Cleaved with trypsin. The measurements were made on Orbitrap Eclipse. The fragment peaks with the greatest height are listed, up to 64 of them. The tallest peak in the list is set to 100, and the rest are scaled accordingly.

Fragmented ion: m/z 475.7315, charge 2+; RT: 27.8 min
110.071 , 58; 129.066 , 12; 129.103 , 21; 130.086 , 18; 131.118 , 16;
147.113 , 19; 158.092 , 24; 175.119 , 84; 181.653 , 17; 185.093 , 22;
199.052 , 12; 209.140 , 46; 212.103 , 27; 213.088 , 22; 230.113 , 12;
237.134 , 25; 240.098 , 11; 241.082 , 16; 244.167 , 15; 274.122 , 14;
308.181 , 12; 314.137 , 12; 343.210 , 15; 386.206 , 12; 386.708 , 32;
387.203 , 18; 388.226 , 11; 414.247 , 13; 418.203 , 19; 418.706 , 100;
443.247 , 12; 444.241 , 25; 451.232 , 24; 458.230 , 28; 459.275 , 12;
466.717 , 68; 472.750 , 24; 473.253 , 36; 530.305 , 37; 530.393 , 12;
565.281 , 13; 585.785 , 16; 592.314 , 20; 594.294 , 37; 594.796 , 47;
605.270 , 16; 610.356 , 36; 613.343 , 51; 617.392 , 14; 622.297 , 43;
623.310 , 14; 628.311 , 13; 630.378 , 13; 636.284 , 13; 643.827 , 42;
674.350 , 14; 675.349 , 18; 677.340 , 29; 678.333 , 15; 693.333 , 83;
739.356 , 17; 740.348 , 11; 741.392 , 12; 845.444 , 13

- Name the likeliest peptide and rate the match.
  #1 LC(+57.02)M(+15.99)AAVNR [99%]

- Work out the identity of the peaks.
  158.092 y1-NH3, 175.119 y1, 274.122 b2, 388.226 y3, 530.305 y5, 613.343 y6-CH4SO, 677.340 y6